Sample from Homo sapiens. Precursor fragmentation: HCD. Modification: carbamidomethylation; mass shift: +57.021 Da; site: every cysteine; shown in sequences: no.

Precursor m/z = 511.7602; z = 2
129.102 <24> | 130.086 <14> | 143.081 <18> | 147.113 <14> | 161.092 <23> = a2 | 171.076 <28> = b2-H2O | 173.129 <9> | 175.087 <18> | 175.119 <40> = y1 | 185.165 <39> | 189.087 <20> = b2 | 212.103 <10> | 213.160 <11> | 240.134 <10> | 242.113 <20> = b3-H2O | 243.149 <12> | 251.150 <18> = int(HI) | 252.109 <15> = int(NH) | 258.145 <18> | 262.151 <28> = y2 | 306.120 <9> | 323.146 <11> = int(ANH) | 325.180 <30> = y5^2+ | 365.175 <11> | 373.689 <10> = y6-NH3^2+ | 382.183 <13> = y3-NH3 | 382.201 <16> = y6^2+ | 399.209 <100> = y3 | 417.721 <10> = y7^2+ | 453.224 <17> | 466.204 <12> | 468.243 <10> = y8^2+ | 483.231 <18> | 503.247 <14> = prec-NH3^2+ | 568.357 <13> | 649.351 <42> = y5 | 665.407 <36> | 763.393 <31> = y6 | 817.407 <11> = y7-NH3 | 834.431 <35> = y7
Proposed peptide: STANHIHSR
Match confidence: 99%
Other candidates: -
Mods: none
Matched intensity: 63%
Backbone bonds with an ion: 7 of 8
Species: Homo sapiens
Precursor neutral mass: 1021.506 Da